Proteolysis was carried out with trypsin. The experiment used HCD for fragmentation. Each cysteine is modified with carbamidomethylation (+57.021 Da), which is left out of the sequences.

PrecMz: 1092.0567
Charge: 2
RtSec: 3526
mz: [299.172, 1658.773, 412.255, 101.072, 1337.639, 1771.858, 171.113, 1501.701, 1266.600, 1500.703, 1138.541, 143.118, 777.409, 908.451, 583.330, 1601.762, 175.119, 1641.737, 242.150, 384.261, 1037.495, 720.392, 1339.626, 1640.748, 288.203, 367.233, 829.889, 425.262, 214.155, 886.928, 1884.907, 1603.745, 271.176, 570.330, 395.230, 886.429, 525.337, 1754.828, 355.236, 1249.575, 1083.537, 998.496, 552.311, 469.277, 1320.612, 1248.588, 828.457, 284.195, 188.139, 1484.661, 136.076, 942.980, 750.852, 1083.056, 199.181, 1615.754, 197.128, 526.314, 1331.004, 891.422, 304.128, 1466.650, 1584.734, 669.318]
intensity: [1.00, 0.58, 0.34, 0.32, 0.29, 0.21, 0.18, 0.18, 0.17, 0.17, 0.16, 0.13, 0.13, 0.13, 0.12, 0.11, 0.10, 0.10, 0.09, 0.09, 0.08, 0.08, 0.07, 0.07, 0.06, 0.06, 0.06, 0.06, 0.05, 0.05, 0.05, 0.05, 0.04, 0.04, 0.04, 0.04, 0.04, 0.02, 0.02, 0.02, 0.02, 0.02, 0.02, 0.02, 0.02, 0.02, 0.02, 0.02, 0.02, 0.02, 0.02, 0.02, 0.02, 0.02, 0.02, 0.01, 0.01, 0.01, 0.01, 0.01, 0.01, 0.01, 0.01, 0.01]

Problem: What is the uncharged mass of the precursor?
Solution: Subtract 1.00728 from the m/z and multiply the result by 2: 2182.099 Da.

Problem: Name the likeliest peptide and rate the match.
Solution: GLQIIGTYAQTEMGHGTHLR [secure]

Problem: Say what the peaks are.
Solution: 101.072 (imm(Q)); 136.076 (imm(Y)); 143.118 (a2); 171.113 (b2); 175.119 (y1); 214.155 (int(LQ-CO)); 242.150 (int(LQ)); 271.176 (a3); 284.195 (int(IIG)); 288.203 (y2); 299.172 (b3); 355.236 (int(LQI)); 384.261 (a4); 395.230 (b4-NH3); 412.255 (b4); 425.262 (y3); 525.337 (b5); 526.314 (y4); 583.330 (y5); 669.318 (y12^2+); 720.392 (y6); 750.852 (y13^2+); 777.409 (y7); 828.457 (b8-H2O); 829.889 (y15^2+); 886.429 (y16^2+); 886.928 (y16^2+ iso1); 891.422 (y8-NH3); 908.451 (y8); 942.980 (y17^2+); 998.496 (y18-NH3^2+); 1037.495 (y9); 1083.056 (parent-H2O^2+); 1083.537 (parent-NH3^2+); 1138.541 (y10); 1248.588 (y11-H2O); 1249.575 (y11-NH3); 1266.600 (y11); 1320.612 (y12-NH3); 1337.639 (y12); 1500.703 (y13); 1501.701 (y13 iso1); 1584.734 (y14-NH3); 1601.762 (y14); 1641.737 (y15-NH3); 1658.773 (y15); 1754.828 (y16-NH3); 1771.858 (y16)

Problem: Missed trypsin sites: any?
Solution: None.

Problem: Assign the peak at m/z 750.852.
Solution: That peak, m/z 750.852, is y13^2+: the last 13 residues (YAQTEMGHGTHLR), charge 2+.

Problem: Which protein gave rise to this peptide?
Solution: Peroxisomal acyl-coenzyme A oxidase 1 (ACOX1, Q15067), residues 129 to 148.